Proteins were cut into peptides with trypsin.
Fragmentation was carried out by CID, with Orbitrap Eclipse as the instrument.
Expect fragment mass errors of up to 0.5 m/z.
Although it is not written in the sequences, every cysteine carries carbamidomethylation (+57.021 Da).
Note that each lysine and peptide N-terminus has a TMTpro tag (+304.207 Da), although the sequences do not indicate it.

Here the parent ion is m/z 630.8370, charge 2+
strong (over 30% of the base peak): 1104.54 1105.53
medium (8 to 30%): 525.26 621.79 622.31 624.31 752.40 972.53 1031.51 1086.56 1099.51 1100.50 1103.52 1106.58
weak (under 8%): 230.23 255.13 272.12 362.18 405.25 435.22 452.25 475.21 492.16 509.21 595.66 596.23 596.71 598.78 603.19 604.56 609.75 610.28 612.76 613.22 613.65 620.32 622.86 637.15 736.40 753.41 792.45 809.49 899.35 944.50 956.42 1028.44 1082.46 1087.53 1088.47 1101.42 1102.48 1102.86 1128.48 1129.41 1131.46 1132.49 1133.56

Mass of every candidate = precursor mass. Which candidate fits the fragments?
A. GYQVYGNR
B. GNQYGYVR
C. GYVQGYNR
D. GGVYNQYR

Answer: C
The number of matched b and y ions is 9 for A, 4 for B, 13 for C and 3 for D.

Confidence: high, 99%
What each peak is: 452.25 is y3, 509.21 is y4, 736.40 is y6, 899.35 is y7, 362.18 is b1, 525.26 is b2, 624.31 is b3, 752.40 is b4, 809.49 is b5, 972.53 is b6, 1086.56 is b7, 272.12 is y2-NH3, 492.16 is y4-NH3, 596.23 is a3, 621.79 is parent-H2O(2+), 753.41 is b4 iso1, 1087.53 is b7 iso1